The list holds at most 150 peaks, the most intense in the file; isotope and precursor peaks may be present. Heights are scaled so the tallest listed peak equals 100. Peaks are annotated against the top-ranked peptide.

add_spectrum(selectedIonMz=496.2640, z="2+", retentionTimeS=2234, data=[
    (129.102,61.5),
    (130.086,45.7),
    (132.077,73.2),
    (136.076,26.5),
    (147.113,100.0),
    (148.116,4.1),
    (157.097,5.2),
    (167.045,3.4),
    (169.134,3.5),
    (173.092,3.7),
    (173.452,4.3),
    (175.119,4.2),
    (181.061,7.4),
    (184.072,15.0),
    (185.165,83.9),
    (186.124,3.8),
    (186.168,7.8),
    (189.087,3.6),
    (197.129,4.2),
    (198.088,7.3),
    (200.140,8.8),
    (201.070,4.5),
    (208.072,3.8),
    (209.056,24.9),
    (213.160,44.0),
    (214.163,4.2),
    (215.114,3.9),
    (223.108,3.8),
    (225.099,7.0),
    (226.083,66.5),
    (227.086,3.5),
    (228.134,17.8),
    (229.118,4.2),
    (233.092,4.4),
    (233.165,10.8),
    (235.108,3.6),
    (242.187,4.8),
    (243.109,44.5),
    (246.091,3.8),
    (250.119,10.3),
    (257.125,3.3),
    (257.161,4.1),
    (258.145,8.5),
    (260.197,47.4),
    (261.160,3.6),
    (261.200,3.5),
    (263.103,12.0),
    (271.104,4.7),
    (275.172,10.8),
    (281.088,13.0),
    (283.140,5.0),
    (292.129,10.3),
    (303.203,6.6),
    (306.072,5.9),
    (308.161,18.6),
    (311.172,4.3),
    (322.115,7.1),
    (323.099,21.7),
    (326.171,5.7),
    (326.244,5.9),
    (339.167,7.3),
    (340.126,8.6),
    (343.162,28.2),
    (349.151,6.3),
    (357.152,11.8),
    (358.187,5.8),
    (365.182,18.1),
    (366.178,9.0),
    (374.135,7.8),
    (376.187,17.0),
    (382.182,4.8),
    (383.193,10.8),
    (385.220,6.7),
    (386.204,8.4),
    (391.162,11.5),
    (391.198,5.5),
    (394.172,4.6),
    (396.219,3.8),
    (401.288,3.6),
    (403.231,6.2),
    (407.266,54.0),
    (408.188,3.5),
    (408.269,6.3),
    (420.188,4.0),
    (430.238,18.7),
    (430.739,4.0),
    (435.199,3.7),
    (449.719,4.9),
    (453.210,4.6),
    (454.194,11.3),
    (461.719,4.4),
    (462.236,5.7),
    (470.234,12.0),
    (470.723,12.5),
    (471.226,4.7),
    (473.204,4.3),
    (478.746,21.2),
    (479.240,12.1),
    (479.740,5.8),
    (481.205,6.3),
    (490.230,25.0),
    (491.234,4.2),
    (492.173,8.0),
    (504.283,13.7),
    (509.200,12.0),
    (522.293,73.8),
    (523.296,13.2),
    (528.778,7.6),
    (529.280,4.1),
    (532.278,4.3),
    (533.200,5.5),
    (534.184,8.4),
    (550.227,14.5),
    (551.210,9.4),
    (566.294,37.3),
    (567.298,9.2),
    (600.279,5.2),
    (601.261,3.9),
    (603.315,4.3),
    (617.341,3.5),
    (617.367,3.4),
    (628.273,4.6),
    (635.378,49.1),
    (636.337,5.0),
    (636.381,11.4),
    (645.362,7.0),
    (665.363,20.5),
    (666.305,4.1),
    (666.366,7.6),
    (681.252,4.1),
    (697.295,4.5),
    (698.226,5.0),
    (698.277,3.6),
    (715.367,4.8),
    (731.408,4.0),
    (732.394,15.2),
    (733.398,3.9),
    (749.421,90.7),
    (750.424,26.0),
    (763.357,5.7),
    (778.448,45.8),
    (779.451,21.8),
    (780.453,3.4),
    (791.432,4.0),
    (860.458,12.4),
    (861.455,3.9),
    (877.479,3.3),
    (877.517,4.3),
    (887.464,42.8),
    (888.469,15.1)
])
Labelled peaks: 147.113 [y1 +K]; 260.197 [y2 +I]; 407.266 [y3 +F]; 522.293 [y4 +D]; 635.378 [y5 +I]; 749.421 [y6 +N]; 877.479 [y7 +Q]; 243.109 [b2 +NQ]; 357.152 [b3 +N]; 470.234 [b4 +I]; 129.102 [y1-H2O]; 130.086 [y1-NH3]; 242.187 [y2-H2O]; 504.283 [y4-H2O]; 617.367 [y5-H2O]; 731.408 [y6-H2O]; 732.394 [y6-NH3]; 860.458 [y7-NH3]; 430.238 [y7-H2O(2+)]; 225.099 [b2-H2O]; 226.083 [b2-NH3]; 340.126 [b3-NH3]; 453.210 [b4-NH3]; 215.114 [a2]; 343.162 [int NID]; 376.187 [int IDF]; 490.230 [int NIDF]; 148.116 [y1 iso1]; 227.086 [b2-NH3 iso1]; 261.200 [y2 iso1]; 408.269 [y3 iso1]; 430.739 [y7-H2O(2+) iso1]; 491.234 [int NIDF iso1]; 523.296 [y4 iso1]; 636.381 [y5 iso1]; 733.398 [y6-NH3 iso1]; 750.424 [y6 iso1]; 861.455 [y7-NH3 iso1]
Ranked matches: {"NQNIDFIK": 0.99}
Molecular formula: C44H70N12O14; Theoretical neutral mass: 990.5134 Da; Share of listed intensity explained: 45%; Cleavages seen: 7 of 7; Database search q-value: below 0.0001; Protein: USP-like domain-containing protein (SMUL_2828, A0AA86AQV5); Neutral mass: 990.513 Da; Residues the ladder does not order: none
Likely also present: LVLVYQQK (2+, m/z 495.80): 213.160 [b2]; 275.172 [y2]; 326.244 [b3]; 403.231 [y3]; 566.294 [y4]; 665.363 [y5]; 778.448 [y6]; 877.517 [y7]

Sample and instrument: Organisms in this study: Sulfurospirillum multivorans and Sulfurospirillum cavolei NBRC 109482. Peptides were produced with trypsin as the protease. The fragmentation method was HCD, and the measurements were made on Orbitrap Fusion.